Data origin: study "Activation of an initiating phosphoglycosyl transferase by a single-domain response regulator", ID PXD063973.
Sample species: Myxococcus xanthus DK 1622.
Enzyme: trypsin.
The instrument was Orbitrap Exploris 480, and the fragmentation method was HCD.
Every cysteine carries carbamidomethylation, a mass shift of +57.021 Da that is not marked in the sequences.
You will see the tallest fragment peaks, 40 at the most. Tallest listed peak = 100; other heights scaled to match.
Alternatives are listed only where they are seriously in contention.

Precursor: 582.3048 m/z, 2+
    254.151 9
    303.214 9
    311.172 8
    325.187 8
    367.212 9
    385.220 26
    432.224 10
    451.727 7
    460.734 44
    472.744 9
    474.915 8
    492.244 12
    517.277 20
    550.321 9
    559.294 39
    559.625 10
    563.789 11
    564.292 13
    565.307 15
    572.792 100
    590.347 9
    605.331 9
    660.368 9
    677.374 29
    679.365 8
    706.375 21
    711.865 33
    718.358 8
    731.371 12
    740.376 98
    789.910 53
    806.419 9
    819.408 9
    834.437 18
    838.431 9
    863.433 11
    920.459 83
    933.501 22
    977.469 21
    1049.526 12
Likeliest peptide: ISQQTLTSER with an M+1 precursor
Est. probability: 0.80
Competing matches: nothing close
Labelled peaks: 492.24 y4 | 605.33 y5 | 706.38 y6 | 834.44 y7 | 1049.53 y9 | 472.74 y8-H2O²⁺ | 311.17 b3-H2O
Likely interfering peptide: ELGGESTWKR [z=2] - 303.21 y2 | 590.35 y4 | 677.37 y5 | 806.42 y6 | 920.46 y8